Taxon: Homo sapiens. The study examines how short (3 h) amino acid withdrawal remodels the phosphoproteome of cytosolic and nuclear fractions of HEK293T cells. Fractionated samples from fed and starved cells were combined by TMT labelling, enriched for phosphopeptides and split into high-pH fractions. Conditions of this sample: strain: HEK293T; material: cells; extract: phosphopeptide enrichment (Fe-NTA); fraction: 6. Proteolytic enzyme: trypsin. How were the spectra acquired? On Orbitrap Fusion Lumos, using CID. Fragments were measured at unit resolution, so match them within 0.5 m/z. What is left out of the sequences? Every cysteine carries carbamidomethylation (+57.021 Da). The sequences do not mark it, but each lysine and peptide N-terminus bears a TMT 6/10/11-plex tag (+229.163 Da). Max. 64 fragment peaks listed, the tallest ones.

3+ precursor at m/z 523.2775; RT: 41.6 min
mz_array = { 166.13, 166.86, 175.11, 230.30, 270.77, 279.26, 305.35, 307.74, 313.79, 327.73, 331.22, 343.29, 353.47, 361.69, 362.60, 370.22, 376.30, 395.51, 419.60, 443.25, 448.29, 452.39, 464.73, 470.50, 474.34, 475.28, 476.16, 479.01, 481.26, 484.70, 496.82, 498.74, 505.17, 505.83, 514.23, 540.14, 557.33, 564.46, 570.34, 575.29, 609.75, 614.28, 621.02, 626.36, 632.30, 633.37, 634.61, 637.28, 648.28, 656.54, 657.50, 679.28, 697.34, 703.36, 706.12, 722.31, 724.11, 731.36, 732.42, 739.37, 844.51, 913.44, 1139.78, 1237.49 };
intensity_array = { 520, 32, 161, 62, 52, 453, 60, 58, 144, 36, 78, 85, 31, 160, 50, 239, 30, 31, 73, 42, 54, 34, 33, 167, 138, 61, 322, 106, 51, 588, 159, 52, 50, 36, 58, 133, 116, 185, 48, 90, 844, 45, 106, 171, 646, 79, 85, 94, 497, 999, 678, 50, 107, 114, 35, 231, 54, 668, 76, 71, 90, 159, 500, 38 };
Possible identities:
* LMTGVIS[Phospho]PERR	99%
PTMs: phosphorylation on S7
Formula: C61[13C]4H116N18[15N]O21PS
Precursor error: -3.1 ppm
Intensity explained: 45%
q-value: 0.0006
Species: Homo sapiens
Precursor neutral mass: 1566.811 Da
Peak identities: y1 175.11 | y2 331.22 | y2 2+ 166.13 | y4 557.33 | y4 2+ 279.26 | b1 343.29 | b2 474.34 | b3 575.29 | b4 632.30 | b5 731.36 | b6 844.51 | b9 1237.49 | b10 2+ 697.34 | y3-NH3 443.25 | y5-H3PO4 626.36 | y5-H3PO4 2+ 313.79 | y6-H3PO4 739.37 | y6-H3PO4 2+ 370.22 | y8-H3PO4 2+ 448.29 | y9-H3PO4 2+ 498.74 | y10-H3PO4 2+ 564.46 | b4-H2O 614.28 | b7-H3PO4 913.44 | b8-H3PO4 2+ 505.83 | b9-H3PO4 2+ 570.34 | b10-H3PO4 2+ 648.28 | b4 isotope 633.37 | b5 isotope 732.42